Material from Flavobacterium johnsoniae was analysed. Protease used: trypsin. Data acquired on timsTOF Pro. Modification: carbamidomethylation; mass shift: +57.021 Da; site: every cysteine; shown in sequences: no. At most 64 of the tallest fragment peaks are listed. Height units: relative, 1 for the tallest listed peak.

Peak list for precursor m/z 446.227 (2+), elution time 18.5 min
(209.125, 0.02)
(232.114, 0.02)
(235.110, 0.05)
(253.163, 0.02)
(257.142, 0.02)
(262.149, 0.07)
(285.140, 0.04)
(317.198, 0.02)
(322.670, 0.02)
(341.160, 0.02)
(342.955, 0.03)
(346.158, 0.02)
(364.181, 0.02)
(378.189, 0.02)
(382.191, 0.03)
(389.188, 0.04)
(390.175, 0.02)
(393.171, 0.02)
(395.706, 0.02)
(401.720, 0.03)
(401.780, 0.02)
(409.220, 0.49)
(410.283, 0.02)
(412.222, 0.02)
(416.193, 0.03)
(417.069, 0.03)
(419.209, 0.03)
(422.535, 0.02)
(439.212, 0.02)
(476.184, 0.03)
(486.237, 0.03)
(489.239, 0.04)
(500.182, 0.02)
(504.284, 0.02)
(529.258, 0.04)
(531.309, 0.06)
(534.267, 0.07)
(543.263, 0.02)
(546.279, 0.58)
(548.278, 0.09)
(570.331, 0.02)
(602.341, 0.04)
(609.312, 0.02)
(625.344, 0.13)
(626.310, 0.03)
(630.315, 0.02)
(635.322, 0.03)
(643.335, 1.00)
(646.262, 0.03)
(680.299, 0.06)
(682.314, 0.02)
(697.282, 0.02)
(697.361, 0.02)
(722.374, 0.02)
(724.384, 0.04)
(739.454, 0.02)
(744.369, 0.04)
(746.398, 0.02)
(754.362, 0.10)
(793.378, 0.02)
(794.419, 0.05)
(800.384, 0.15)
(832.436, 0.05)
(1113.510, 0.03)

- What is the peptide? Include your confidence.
  FTPHFSR
How sure: high

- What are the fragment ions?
  262.149 = y2 +SR; 409.220 = y3 +F; 546.279 = y4 +H; 643.335 = y5 +P; 744.369 = y6 +T; 630.315 = b5; 529.258 = y4-NH3; 626.310 = y5-NH3; 364.181 = y6-NH3²⁺; 235.110 = int FS; 382.191 = int PHF

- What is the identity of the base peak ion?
  At m/z 643.335 the ion is y5, which denotes the last 5 residues (PHFSR), charge 1+.

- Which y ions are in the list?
  y2, y3, y4, y5 and y6.

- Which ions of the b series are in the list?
  b5.